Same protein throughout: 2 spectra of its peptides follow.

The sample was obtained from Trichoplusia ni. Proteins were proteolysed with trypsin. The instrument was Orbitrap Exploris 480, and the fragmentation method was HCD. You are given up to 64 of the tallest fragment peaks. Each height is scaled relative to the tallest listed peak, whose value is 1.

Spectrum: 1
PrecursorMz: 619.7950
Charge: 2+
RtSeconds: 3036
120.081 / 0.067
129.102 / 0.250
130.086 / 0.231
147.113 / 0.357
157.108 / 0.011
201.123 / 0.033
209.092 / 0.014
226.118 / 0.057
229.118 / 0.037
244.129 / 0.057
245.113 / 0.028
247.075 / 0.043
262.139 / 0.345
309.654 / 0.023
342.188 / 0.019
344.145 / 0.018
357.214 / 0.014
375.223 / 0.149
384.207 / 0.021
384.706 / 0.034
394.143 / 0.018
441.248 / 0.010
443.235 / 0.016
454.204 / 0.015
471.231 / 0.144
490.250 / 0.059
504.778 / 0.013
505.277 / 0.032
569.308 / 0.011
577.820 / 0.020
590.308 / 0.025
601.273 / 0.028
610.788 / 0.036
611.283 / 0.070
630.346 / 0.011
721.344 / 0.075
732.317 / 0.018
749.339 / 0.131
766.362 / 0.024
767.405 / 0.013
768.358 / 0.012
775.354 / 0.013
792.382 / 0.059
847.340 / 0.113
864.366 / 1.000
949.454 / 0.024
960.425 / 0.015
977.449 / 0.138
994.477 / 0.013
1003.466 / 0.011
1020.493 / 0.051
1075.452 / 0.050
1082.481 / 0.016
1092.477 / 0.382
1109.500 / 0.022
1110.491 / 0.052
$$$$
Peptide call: RANEFMDLDK [0.99]
Matched peaks: {"imm(F)": 120.081, "y(1)-H2O": 129.102, "y(1)-NH3": 130.086, "y(1)": 147.113, "internal-DL-CO": 201.123, "internal-DL": 229.118, "y(2)-H2O": 244.129, "y(2)-NH3": 245.113, "internal-MD": 247.075, "y(2)": 262.139, "b(5) 2+": 309.654, "b(3)": 342.188, "internal-DLD": 344.145, "y(3)-H2O": 357.214, "y(3)": 375.223, "internal-FMD": 394.143, "a(4)": 443.235, "b(4)-NH3": 454.204, "b(4)": 471.231, "y(4)": 490.250, "b(5)-NH3": 601.273, "prec-H2O 2+": 610.788, "prec-NH3 2+": 611.283, "a(6)": 721.344, "b(6)-NH3": 732.317, "b(6)": 749.339, "y(6)": 768.358, "b(7)-NH3": 847.340, "b(7)": 864.366, "a(8)": 949.454, "b(8)-NH3": 960.425, "b(8)": 977.449, "b(9)-NH3": 1075.452, "y(9)": 1082.481, "b(9)": 1092.477}

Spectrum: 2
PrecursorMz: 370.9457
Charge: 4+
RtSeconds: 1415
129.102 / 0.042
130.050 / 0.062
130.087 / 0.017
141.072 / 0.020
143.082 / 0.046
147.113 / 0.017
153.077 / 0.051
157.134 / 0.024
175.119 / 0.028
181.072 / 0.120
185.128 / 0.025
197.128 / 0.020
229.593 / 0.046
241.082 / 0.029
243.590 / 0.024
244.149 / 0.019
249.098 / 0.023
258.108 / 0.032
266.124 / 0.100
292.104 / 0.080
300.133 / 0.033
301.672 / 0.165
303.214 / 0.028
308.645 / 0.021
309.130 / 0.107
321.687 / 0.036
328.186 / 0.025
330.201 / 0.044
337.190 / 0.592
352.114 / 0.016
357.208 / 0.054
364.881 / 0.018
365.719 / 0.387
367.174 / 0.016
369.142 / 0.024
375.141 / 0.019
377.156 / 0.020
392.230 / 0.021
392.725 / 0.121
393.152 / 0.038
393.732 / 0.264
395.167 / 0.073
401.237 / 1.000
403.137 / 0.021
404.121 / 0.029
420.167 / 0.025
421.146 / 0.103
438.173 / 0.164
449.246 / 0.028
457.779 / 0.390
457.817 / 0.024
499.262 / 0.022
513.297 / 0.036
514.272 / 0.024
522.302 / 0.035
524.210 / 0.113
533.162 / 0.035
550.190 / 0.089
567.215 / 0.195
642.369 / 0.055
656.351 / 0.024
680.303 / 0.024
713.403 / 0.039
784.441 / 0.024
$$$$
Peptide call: [Carbamyl]-HQEELAAARERK [0.90]
Matched peaks: {"y(1)-H2O": 129.102, "y(1)-NH3": 130.087, "internal-AA": 143.082, "y(1)": 147.113, "a(1)": 153.077, "internal-LA-CO": 157.134, "b(1)": 181.072, "internal-LA": 185.128, "y(6) 3+": 244.149, "internal-QE": 258.108, "b(2)-NH3": 292.104, "y(2)": 303.214, "b(2)": 309.130, "y(5)-NH3 2+": 321.687, "y(5) 2+": 330.201, "y(6)-NH3 2+": 357.208, "y(6) 2+": 365.719, "y(7)-H2O 2+": 392.230, "y(7)-NH3 2+": 392.725, "y(7) 2+": 401.237, "b(3)-H2O": 420.167, "b(3)-NH3": 421.146, "b(3)": 438.173, "y(8) 2+": 457.779, "y(9)-H2O 2+": 513.297, "y(9) 2+": 522.302, "b(4)-NH3": 550.190, "b(4)": 567.215, "y(5)-NH3": 642.369, "b(5)": 680.303, "y(6)-NH3": 713.403, "y(7)-NH3": 784.441}

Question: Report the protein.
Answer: Eukaryotic translation initiation factor 3 subunit A (LOC113502878, A0A7E5WI27).

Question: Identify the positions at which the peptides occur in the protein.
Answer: RANEFMDLDK (14-23), HQEELAAARERK (844-855).

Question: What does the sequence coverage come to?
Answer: 2% of the sequence (22 out of 1180 residues).